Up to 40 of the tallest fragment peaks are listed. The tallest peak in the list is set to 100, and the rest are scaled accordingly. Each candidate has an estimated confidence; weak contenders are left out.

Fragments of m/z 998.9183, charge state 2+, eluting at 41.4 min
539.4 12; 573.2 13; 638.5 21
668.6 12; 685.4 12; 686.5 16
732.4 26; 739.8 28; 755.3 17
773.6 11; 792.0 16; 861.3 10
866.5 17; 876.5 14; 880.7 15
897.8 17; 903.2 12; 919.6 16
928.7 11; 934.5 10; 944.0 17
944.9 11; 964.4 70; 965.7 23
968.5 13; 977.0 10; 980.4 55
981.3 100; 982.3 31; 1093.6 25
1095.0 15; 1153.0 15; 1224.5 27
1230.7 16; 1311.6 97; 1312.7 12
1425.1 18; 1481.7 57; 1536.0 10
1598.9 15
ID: EVESAGLSMNDADDEASEK (90%)
PTMs: none; Elemental formula: C78H125N21O38S; Error: +0.3 ppm; Bond coverage: 6 of 18; Organism: Butyrivibrio fibrisolvens; Measured neutral mass: 1995.822 Da; Order not shown by the fragments: V2-A5, N10-K19
Fragment ions:
539.4 12 [?]; 573.2 13 [b6]; 638.5 21 [?]
668.6 12 [b7-H2O]; 685.4 12 [?]; 686.5 16 [b7]
732.4 26 [?]; 739.8 28 [?]; 755.3 17 [b8-H2O]
773.6 11 [b8]; 792.0 16 [?]; 861.3 10 [?]
866.5 17 [?]; 876.5 14 [?]; 880.7 15 [?]
897.8 17 [?]; 903.2 12 [?]; 919.6 16 [?]
928.7 11 [?]; 934.5 10 [y18++]; 944.0 17 [?]
944.9 11 [?]; 964.4 70 [?]; 965.7 23 [?]
968.5 13 [?]; 977.0 10 [?]; 980.4 55 [?]
981.3 100 [?]; 982.3 31 [?]; 1093.6 25 [y10]
1095.0 15 [?]; 1153.0 15 [?]; 1224.5 27 [y11]
1230.7 16 [?]; 1311.6 97 [y12]; 1312.7 12 [y12 13C]
1425.1 18 [?]; 1481.7 57 [y14]; 1536.0 10 [?]
1598.9 15 [?]

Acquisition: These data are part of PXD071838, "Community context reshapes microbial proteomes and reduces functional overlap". Cleavage enzyme: trypsin. For these spectra the fragmentation method was CID. MS2 resolution: low (0.5 m/z tolerance).